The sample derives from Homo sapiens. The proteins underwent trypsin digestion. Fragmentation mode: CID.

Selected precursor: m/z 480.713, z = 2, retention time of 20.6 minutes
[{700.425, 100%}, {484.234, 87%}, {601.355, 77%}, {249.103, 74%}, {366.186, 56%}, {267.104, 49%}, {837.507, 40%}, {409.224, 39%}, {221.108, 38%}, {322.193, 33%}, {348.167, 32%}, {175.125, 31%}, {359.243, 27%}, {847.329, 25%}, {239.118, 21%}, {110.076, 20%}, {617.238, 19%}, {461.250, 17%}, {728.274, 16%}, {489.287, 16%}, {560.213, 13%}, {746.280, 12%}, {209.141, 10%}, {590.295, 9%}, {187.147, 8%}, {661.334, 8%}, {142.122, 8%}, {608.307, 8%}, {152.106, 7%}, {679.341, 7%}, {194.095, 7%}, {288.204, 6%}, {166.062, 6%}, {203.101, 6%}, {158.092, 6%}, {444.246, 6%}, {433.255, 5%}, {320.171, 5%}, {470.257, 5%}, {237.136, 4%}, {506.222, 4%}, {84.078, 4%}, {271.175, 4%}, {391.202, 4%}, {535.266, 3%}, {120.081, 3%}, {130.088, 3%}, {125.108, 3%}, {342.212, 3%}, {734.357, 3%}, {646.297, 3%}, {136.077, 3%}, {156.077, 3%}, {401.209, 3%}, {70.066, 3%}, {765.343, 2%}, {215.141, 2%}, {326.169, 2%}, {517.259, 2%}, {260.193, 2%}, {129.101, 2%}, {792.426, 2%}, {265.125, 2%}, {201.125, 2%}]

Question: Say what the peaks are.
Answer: 322.193 = y2 +FR | 409.224 = y3 +S | 560.213 = y4 +C(+47.98) | 617.238 = y5 +G | 746.280 = y6 +E | 847.329 = y7 +T | 215.141 = b2 +LT | 401.209 = b4 +EG | 158.092 = y1-NH3 | 391.202 = y3-H2O | 728.274 = y6-H2O | 326.169 = b3-H2O | 187.147 = a2 | 120.081 = imm. F

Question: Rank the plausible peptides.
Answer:
#1 LTEGC(+47.98)SFR (prob. 90%)